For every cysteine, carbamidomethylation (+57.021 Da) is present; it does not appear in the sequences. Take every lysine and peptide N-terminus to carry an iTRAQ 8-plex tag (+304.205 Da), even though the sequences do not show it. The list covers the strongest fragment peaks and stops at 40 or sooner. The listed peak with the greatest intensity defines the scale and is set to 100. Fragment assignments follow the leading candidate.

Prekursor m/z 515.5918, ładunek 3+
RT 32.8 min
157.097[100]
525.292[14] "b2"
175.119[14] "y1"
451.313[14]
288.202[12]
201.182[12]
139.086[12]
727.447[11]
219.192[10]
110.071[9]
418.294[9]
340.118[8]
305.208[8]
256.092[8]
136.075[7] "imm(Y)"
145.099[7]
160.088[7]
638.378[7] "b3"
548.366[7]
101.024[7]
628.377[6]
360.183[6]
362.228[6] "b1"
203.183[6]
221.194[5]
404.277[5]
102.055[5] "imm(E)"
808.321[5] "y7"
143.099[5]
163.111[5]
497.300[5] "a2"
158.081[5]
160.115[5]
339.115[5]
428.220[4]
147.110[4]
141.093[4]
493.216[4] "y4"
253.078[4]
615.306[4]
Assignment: GYIVN[+0.9840]AEACSR 95%
Mods: deamidation on N5 | Elemental formula: C58[13C]7H105N18[15N]O22S | Monoisotopic mass: 1543.7607 Da | Mass error: -4.6 ppm | Intensity explained: 18% | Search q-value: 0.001 | Order taken from the database: N5-E7, A8-S10

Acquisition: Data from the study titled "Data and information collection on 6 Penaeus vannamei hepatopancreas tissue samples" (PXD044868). Derived from Penaeus vannamei. Sample conditions: material: hepatopancreas; treatment: white spot syndrome virus infection; time: 12 h post infection. The sample was digested using trypsin. MS used: Q Exactive HF.